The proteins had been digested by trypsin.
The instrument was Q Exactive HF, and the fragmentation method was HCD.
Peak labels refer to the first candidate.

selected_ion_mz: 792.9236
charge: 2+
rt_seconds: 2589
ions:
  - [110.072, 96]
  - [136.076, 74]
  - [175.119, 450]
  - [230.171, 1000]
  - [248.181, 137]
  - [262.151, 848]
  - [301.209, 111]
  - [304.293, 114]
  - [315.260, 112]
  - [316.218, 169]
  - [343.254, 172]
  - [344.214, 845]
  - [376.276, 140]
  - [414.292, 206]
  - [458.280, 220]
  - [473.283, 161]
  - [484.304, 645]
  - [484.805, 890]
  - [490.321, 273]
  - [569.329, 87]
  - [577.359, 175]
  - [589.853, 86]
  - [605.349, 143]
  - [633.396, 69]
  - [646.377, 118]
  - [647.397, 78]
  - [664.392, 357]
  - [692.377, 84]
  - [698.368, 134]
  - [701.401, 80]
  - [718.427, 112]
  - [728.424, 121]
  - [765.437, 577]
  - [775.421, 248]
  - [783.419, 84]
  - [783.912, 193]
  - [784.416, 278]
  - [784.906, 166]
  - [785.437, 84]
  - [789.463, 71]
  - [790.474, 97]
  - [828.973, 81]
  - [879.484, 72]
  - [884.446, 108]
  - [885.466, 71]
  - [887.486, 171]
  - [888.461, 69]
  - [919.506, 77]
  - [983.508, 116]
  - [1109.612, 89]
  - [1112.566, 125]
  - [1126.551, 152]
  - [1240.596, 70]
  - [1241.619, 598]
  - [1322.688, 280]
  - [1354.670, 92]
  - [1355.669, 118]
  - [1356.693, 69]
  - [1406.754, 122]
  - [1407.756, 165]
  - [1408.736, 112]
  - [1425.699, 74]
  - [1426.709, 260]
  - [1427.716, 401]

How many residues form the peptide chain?
11 amino acid residues.

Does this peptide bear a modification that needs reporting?
Yes. What should be reported: a TMT 6/10/11-plex tag on the N-terminus.

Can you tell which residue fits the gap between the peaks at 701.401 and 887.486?
The spacing of 186.085 matches tryptophan (W), whose residue mass is 186.079.

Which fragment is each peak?
y_1 (175.119), cleaved tag (230.171), a_1 (316.218), b_1 (344.214), y_4 (473.283), b_3 (569.329), b_4 (698.368), y_6 (701.401), p-H2O²⁺ (783.912), p-NH3²⁺ (784.416), b_5 (884.446), y_7 (887.486), b_6 (983.508), b_7 (1112.566), y_9-H2O (1126.551), b_8 (1240.596), y_10 (1241.619)

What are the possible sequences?
[+229.1629]-NPQEWVEQAVR
Reliability: 99%

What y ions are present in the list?
y1, y4, y6, y7 and y10.